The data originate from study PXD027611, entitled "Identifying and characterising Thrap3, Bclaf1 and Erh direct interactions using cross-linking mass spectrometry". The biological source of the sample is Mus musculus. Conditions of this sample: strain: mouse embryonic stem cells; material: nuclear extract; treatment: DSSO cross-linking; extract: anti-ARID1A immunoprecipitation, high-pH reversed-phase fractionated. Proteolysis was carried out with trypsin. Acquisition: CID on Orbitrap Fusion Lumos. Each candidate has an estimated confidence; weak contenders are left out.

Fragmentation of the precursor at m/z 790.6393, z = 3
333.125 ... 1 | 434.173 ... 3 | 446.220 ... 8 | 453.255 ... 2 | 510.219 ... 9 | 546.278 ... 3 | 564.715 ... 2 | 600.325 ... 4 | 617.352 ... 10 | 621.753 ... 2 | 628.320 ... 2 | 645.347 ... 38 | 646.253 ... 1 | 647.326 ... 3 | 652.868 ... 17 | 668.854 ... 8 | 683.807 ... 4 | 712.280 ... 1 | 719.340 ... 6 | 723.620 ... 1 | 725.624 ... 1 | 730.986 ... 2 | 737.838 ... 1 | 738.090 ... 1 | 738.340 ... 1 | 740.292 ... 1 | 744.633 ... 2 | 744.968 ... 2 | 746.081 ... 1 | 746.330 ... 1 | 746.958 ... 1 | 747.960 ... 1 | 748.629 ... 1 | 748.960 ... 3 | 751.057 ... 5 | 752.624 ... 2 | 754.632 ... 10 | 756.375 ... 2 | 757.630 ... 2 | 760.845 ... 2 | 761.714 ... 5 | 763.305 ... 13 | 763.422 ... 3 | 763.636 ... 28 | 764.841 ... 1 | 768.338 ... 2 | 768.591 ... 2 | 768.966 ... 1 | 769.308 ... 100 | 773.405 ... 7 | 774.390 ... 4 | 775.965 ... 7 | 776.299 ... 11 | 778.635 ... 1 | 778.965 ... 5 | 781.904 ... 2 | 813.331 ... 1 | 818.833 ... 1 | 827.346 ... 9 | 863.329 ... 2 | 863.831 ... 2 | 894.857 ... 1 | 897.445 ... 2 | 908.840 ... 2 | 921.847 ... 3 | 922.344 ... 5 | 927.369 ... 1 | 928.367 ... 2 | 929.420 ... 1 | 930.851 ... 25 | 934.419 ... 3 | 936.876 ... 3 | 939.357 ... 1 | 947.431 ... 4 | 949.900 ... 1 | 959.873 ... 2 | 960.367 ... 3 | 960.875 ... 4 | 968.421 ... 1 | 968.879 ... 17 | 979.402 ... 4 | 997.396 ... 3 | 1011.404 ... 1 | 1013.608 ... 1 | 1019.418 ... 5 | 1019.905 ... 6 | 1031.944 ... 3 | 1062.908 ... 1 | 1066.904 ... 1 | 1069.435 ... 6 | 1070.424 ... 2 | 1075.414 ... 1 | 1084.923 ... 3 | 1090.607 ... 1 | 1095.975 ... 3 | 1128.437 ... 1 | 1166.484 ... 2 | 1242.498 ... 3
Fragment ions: no ion series assigned
Top hit: no peptide assigned